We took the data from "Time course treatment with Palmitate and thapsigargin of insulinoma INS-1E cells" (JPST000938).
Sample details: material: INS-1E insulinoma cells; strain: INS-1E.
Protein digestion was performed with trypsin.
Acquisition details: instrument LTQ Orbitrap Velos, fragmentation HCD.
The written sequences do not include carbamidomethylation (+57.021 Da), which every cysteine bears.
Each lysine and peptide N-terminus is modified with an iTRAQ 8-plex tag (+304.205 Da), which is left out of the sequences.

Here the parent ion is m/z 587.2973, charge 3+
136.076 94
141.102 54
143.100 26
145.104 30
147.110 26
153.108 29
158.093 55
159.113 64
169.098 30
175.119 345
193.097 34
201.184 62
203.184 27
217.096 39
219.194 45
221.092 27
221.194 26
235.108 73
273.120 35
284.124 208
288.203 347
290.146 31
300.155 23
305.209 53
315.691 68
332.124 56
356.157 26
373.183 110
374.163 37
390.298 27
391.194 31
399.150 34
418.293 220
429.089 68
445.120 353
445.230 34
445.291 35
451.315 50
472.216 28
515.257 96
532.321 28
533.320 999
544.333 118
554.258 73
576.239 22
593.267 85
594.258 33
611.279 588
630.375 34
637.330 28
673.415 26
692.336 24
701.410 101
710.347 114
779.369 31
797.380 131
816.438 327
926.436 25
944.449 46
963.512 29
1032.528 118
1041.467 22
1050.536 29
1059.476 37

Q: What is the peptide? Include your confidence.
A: LDPADFSVGYTDR
Confidence: 0.99

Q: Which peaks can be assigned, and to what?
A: imm. Y = 136.076; PA-CO internal = 141.102; y(1)-NH3 = 158.093; PA internal = 169.098; y(1) = 175.119; GY-CO internal = 193.097; FS-H2O internal = 217.096; GY internal = 221.092; FS internal = 235.108; y(2)-NH3 = 273.120; DPA internal = 284.124; y(2) = 290.146; whole tag = 305.209; y(3)-H2O = 373.183; y(3)-NH3 = 374.163; a(1) = 390.298; y(3) = 391.194; DPAD internal = 399.150; b(1) = 418.293; b(2) = 533.320; y(4) = 554.258; y(5)-H2O = 593.267; y(5)-NH3 = 594.258; y(5) = 611.279; b(3) = 630.375; a(4) = 673.415; y(6)-H2O = 692.336; b(4) = 701.410; y(6) = 710.347; y(7)-H2O = 779.369; y(7) = 797.380; b(5) = 816.438; y(8)-H2O = 926.436; y(8) = 944.449; b(6) = 963.512; b(7)-H2O = 1032.528; y(9)-H2O = 1041.467; b(7) = 1050.536; y(9) = 1059.476

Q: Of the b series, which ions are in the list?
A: b1, b2, b3, b4, b5, b6 and b7.